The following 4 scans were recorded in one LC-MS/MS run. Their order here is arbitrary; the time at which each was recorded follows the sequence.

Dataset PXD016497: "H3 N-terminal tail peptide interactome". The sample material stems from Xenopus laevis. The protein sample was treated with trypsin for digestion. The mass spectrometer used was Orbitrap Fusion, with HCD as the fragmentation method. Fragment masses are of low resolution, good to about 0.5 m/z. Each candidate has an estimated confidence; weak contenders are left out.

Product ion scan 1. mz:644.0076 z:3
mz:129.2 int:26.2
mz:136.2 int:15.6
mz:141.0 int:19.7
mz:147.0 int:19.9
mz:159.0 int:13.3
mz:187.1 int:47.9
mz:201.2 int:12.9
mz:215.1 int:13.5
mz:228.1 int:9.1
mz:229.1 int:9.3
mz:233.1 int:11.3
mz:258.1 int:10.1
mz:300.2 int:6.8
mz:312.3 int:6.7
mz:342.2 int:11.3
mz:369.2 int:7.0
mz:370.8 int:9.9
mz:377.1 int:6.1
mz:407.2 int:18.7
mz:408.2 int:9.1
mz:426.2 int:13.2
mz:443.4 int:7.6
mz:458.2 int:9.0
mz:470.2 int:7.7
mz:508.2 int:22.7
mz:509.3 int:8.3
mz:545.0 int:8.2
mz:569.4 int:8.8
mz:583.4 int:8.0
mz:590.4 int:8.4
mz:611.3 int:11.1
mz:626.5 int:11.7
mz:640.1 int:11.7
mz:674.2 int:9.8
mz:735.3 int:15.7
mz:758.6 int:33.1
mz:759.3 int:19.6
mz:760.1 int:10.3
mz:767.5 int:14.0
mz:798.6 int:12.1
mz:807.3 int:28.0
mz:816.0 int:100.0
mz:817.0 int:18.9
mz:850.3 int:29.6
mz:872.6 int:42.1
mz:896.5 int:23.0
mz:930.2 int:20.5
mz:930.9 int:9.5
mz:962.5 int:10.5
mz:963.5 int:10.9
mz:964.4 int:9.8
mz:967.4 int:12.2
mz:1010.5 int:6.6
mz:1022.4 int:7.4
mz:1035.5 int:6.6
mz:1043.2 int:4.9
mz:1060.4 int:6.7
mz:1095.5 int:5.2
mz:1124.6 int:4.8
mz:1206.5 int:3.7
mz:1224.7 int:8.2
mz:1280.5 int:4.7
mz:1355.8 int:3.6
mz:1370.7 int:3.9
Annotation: 147.0 y1 | 407.2 y3 | 508.2 y4 | 735.3 y6 | 850.3 y7 | 963.5 y8 | 674.2 y11++ | 758.6 y13++ | 816.0 y14++ | 872.6 y15++ | 930.2 y16++ | 187.1 b2 | 300.2 b3 | 370.8 b7++ | 967.4 b9 | 258.1 y2-H2O | 159.0 a2 | 509.3 y4 iso1
Top candidate: ADINGLRQVLDNLTMEK (very strong, 99%)
RT: 84.6 min

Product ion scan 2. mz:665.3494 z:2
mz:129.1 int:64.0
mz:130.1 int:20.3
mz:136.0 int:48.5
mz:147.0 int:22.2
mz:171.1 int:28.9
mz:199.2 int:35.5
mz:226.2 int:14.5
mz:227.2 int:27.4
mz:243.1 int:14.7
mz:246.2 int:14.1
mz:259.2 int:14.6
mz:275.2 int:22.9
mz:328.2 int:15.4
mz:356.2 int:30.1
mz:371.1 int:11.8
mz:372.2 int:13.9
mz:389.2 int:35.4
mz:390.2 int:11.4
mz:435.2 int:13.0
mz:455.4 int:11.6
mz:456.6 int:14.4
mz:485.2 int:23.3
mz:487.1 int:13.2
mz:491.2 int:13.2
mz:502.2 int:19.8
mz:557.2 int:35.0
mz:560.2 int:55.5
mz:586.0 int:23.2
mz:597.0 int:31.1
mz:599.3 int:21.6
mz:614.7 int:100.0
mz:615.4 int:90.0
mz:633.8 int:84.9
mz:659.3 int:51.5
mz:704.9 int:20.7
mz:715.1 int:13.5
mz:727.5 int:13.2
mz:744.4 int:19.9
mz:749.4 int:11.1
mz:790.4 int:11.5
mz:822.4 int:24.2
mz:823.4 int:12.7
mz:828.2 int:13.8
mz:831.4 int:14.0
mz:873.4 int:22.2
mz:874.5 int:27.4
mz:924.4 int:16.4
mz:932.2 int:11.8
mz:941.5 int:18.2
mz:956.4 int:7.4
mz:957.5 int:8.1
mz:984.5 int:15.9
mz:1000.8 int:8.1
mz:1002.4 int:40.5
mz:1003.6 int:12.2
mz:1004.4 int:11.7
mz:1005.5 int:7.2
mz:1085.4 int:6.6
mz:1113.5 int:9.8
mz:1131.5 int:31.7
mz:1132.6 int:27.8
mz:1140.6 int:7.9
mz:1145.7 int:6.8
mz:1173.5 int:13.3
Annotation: 147.0 y1 | 275.2 y2 | 389.2 y3 | 502.2 y4 | 615.4 y5 | 744.4 y6 | 873.4 y7 | 1002.4 y8 | 1131.5 y9 | 614.7 y10++ | 199.2 b2 | 715.1 b6 | 828.2 b7 | 941.5 b8 | 129.1 y1-H2O | 371.1 y3-H2O | 372.2 y3-NH3 | 485.2 y4-NH3 | 1113.5 y9-H2O | 171.1 a2 | 390.2 y3 iso1 | 1003.6 y8 iso1 | 1132.6 y9 iso1
Top candidate: TPEEEEILNKK (very strong, 99%)
RT: 19.3 min

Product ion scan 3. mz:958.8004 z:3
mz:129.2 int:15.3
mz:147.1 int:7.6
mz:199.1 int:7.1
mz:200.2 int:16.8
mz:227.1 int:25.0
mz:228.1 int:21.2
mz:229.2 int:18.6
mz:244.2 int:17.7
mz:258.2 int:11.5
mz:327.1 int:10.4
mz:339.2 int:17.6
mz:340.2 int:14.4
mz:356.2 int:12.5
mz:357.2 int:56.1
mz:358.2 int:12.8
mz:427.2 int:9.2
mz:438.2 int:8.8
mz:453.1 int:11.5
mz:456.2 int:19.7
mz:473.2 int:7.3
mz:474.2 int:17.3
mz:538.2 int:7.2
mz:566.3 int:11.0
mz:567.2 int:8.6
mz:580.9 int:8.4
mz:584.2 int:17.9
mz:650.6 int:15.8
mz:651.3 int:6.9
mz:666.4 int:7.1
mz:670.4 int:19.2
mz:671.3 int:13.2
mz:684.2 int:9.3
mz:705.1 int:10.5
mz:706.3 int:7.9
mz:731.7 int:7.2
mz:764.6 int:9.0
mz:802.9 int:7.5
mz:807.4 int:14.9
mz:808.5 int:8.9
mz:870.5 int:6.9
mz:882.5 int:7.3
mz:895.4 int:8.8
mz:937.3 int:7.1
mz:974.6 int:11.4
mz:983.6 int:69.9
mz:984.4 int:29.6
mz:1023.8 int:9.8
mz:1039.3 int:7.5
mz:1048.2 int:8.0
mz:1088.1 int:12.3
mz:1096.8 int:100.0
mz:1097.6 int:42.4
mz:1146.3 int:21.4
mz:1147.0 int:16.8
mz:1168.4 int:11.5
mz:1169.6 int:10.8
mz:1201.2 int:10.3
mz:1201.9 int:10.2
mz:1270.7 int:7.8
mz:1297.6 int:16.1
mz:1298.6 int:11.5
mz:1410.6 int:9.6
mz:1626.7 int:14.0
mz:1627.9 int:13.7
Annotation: 147.1 y1 | 474.2 y4 | 670.4 y6 | 807.4 y7 | 1168.4 y10 | 1297.6 y11 | 1410.6 y12 | 1626.7 y14 | 870.5 y15++ | 580.9 y15+++ | 983.6 y17++ | 1048.2 y18++ | 1096.8 y19++ | 731.7 y19+++ | 1146.3 y20++ | 764.6 y20+++ | 357.2 b3 | 456.2 b4 | 584.2 b5 | 258.2 y2-NH3 | 974.6 y17-H2O++ | 339.2 b3-H2O | 438.2 b4-H2O | 566.3 b5-H2O | 666.4 b6-NH3 | 1201.2 b21++ or y21-H2O++ | 358.2 b3 iso1 | 808.5 y7 iso1 | 1298.6 y11 iso1 | 1627.9 y14 iso1
Top candidate: VEQVQVPEPEISELEMDDHPVAQQK (very strong, 99%)
RT: 66.3 min

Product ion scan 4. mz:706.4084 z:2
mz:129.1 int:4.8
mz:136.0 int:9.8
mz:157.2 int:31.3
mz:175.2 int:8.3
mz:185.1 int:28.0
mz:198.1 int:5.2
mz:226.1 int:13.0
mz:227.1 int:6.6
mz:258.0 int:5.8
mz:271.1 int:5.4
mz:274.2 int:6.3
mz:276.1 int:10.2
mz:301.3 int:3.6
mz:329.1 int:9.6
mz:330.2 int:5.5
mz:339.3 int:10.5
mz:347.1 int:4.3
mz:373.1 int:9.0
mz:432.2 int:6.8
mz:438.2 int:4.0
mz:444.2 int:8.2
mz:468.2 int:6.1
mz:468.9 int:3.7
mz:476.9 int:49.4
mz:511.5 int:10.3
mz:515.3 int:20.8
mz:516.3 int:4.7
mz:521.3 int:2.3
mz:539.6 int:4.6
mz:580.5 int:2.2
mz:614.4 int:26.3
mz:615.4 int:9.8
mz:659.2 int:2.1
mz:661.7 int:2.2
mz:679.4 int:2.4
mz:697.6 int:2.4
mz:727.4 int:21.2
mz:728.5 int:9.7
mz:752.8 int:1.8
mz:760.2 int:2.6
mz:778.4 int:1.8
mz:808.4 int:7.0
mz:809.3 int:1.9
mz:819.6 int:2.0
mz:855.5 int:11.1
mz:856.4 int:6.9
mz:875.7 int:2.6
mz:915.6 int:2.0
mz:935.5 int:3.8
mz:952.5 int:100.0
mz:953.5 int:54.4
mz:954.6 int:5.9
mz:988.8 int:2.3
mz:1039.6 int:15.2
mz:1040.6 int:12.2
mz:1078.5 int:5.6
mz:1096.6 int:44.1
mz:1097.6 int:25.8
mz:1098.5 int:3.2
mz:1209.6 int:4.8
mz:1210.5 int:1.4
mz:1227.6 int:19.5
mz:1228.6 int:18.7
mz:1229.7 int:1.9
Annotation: 175.2 y1 | 274.2 y2 | 444.2 y4 | 515.3 y5 | 614.4 y6 | 727.4 y7 | 855.5 y8 | 952.5 y9 | 476.9 y9++ | 1039.6 y10 | 157.2 y1-H2O | 935.5 y9-NH3 | 511.5 y10-H2O++ | 432.2 a4 | 1209.6 a12 | 373.1 b3 or y3 | 697.6 precursor-H2O++ | 516.3 y5 iso1 | 615.4 y6 iso1 | 728.5 y7 iso1 | 856.4 y8 iso1 | 953.5 y9 iso1 | 1040.6 y10 iso1
Top candidate: LMQSPQIVAAVVR (very strong, 99%)
RT: 69.1 min